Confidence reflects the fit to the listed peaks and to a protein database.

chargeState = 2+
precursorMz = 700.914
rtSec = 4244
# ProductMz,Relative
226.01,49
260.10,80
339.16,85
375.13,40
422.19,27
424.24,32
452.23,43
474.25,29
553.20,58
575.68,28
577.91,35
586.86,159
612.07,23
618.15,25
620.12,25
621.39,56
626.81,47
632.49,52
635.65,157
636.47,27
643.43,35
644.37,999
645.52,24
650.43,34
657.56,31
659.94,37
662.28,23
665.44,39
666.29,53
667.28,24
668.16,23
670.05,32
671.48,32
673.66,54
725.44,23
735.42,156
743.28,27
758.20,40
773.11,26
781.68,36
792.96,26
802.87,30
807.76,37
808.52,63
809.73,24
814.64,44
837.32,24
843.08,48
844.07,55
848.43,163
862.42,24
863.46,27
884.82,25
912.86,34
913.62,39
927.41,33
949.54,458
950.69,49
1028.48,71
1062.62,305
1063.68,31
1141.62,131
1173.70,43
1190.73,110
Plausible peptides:
#1 IPQITLNFVDLK, probability 99%
PTMs: none
Matched intensity: 64%
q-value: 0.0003
Peak labels:
y11++: 644.37
y8: 949.54
y9: 1062.62
y7: 848.43
y10-H2O++: 586.86
y6: 735.42
b10: 1141.62
y10: 1190.73
b3: 339.16
y2: 260.10
y5: 621.39
y8 isotope: 950.69
b4: 452.23
y10-NH3: 1173.70
y3: 375.13
b8: 927.41
a4: 424.24
y9 isotope: 1063.68
y4: 474.25

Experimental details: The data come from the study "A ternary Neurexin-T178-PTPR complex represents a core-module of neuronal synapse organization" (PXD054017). The study covers Mus musculus and Rattus norvegicus. Brain or neuron membrane fractions solubilized in CL-91, affinity-purified, run briefly on SDS-PAGE, lanes cut in two sections, in-gel trypsin digest; nanoLC C18, acetic acid/acetonitrile gradient, Orbitrap Elite (CID top10) or Q Exactive HF-X (HCD top25), positive mode. Experimental condition: material: brain membrane fraction; treatment: affinity purification with anti-CAC1E; method: Orbitrap Elite, CID top10. Protein digestion was performed with trypsin. Fragmentation method: CID. Fragments were measured at unit resolution, so match them within 0.5 m/z.